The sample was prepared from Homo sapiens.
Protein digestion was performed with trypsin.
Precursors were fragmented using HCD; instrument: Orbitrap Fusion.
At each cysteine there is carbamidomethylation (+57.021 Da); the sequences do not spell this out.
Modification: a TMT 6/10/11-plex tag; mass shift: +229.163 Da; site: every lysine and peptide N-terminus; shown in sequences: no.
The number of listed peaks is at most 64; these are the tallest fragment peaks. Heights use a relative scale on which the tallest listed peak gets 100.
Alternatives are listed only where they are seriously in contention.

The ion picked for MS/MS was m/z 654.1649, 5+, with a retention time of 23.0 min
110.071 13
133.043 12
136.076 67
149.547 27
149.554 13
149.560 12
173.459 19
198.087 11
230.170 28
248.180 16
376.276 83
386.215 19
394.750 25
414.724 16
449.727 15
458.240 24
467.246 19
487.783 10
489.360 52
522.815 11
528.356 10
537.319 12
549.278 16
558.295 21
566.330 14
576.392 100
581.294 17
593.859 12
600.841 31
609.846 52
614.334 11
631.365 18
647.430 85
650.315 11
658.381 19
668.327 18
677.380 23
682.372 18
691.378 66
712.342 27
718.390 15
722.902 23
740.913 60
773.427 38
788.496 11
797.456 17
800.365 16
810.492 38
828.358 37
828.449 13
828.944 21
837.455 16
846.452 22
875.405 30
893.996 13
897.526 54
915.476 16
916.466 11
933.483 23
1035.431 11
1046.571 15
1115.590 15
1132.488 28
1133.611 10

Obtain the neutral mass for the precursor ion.
By the relation M = (m/z − 1.00728) × 5, M is 3265.788 Da.

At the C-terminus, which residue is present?
Arginine, symbol R.

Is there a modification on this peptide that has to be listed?
Yes; deamidation on N19.

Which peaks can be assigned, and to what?
788.50 → y4
394.75 → y4²⁺
487.78 → y6²⁺ +AN[+0.9840]
537.32 → y7²⁺ +V
593.86 → y8²⁺ +L
658.38 → y9²⁺ +E
722.90 → y10²⁺ +E
773.43 → y11²⁺ +T
837.46 → y12²⁺ +Q
894.00 → y13²⁺ +L
522.82 → b6²⁺
566.33 → b7²⁺ +S
609.85 → b8²⁺ +S
691.38 → b9²⁺ +Y
740.91 → b10²⁺ +V
797.46 → b11²⁺ +L
828.45 → y12-H2O²⁺
828.94 → y12-NH3²⁺
600.84 → b8-H2O²⁺
682.37 → b9-H2O²⁺
136.08 → Y immonium
230.17 → tag ion

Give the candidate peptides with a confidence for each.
{"KQGGSQSSYVLQTEELVAN[+0.9840]KQQR": 0.98}